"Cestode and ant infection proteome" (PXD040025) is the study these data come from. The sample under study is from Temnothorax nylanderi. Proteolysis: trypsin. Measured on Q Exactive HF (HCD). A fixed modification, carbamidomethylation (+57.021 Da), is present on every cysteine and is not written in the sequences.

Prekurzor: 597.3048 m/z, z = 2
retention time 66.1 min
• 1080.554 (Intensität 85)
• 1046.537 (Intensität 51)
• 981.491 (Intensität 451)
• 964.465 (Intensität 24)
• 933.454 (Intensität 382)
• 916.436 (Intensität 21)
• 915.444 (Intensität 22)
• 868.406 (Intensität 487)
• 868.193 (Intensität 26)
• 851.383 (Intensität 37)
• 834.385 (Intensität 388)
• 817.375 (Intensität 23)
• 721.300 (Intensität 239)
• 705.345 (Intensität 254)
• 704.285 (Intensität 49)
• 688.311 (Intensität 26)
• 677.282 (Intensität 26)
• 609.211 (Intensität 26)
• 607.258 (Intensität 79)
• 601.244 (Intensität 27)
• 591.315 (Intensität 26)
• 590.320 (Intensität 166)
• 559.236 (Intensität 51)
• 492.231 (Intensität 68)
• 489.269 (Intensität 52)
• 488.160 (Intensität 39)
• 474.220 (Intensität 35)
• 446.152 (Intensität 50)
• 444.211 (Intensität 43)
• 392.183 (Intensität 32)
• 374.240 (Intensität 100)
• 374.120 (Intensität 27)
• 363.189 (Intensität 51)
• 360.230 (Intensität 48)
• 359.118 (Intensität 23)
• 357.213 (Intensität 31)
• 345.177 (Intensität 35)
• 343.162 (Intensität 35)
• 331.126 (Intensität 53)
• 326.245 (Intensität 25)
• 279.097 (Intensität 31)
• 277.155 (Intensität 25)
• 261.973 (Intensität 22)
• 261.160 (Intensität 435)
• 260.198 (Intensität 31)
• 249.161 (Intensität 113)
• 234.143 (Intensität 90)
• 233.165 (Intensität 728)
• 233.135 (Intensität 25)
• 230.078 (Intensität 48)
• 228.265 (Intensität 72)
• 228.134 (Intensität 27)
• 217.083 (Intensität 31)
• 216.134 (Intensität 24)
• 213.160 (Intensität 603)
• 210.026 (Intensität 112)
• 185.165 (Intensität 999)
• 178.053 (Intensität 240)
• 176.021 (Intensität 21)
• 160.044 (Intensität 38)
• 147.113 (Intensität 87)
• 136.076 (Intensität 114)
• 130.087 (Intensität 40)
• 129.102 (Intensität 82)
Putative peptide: FLVLNDEESK (0.99)
Mods: none | Precursor error: -2.1 ppm | Share of listed intensity explained: 39% | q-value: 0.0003 | Order not shown by the fragments: none
Peak annotations:
- 147.113: y1
- 234.143: y2
- 363.189: y3
- 492.231: y4
- 607.258: y5
- 721.300: y6
- 834.385: y7
- 933.454: y8
- 1046.537: y9
- 261.160: b2
- 360.230: b3
- 129.102: y1-H2O
- 130.087: y1-NH3
- 216.134: y2-H2O
- 345.177: y3-H2O
- 474.220: y4-H2O
- 915.444: y8-H2O
- 916.436: y8-NH3
- 233.165: a2
- 343.162: internal LND
- 359.118: internal NDE
- 374.120: internal DEE
- 488.160: internal NDEE
Looks chimeric with: IVIYDTDNLK, charge 2, m/z 597.33; its peaks: b2 213.160, y2 260.198, b3 326.245, y3 374.240, y4 489.269, y5 590.320, y6 705.345, y7 868.406, y8 981.491, y9 1080.554